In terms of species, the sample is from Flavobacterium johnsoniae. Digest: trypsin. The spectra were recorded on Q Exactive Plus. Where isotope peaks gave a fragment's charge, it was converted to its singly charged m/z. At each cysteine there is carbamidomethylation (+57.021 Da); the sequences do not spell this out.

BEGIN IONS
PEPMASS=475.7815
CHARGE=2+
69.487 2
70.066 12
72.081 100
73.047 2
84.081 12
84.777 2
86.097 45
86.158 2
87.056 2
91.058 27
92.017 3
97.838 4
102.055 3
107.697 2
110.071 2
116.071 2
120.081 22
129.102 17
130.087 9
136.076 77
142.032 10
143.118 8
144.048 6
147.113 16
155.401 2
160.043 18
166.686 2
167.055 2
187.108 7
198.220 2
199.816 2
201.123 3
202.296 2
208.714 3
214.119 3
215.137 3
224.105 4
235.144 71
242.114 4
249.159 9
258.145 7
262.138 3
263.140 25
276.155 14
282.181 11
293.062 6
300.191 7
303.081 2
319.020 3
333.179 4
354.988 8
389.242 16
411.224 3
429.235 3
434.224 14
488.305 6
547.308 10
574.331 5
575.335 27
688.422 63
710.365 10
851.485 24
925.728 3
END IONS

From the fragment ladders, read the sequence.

For the precursor at m/z 475.7815 in charge state 2+, the neutral mass is 949.548 Da.

From the C-terminus, the y series, with water plus one proton (19.018) as its origin:
y1 147.113: +128.095 = K
y2 276.155: +129.042 = E
y3 389.242: +113.087 = L/I
y4 488.305: +99.063 = V
y5 575.335: +87.030 = S
y6 688.422: +113.087 = L/I
y7 851.485: +163.063 = Y
Going from the last y ion to the whole peptide (MH+): 99.07 = V

Peptide match VYLSVIEK; calc. mass 949.548 Da. These steps cannot tell L from I.

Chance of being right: 99%
Fragment assignments: 147.113 [y1] | 276.155 [y2] | 389.242 [y3] | 488.305 [y4] | 575.335 [y5] | 688.422 [y6] | 851.485 [y7] | 263.140 [b2] | 129.102 [y1-H2O] | 130.087 [y1-NH3] | 258.145 [y2-H2O] | 235.144 [a2] | 187.108 [int. SV] | 201.123 [int. LS] | 282.181 [int. LSV-H2O] | 300.191 [int. LSV] | 429.235 [int. SVIE] | 72.081 [immonium V] | 84.081 [immonium K-NH3] | 86.097 [immonium L/I] | 102.055 [immonium E] | 136.076 [immonium Y]